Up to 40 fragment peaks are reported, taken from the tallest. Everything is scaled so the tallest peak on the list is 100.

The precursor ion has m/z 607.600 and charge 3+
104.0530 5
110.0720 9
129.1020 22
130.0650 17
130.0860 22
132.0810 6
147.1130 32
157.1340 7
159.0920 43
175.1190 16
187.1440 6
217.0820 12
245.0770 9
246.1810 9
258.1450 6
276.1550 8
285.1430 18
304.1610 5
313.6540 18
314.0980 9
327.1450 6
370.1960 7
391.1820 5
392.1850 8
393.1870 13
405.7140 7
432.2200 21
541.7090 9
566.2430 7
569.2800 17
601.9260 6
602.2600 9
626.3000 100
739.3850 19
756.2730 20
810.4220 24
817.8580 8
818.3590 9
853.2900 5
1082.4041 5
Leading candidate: DECM[+15.9949]VKWCAIGHQER 0.70; DECMVKW[+15.9949]CAIGHQER 0.25
Same sequence; the site is what is uncertain.
Protein's organism: Bos taurus
Fragment matches, taking the likeliest candidate: 626.3000 (y5) | 159.0920 (imm. W) | 810.4220 (y7) | 432.2200 (y3) | 739.3850 (y6) | 313.6540 (y5^2) | 285.1430 (y4^2) | 569.2800 (y4) | 175.1190 (y1) | 217.0820 (a2) | 245.0770 (b2) | 110.0720 (imm. H) | 541.7090 (b9^2) | 602.2600 (precursor-NH3^3+i) | 405.7140 (y7^2) | 370.1960 (y6^2) | 601.9260 (precursor-NH3^3) | 304.1610 (y2) | 104.0530 (imm. M) | 1082.4041 (b9)

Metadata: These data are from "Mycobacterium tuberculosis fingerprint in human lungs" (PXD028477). Organisms in this study: Homo sapiens and Mycobacterium tuberculosis H37Rv. Conditions of this sample: material: exhaled breath condensate; extract: total protein, trypsin digest. Enzyme used for proteolysis: trypsin. Data acquired on Q Exactive HF-X.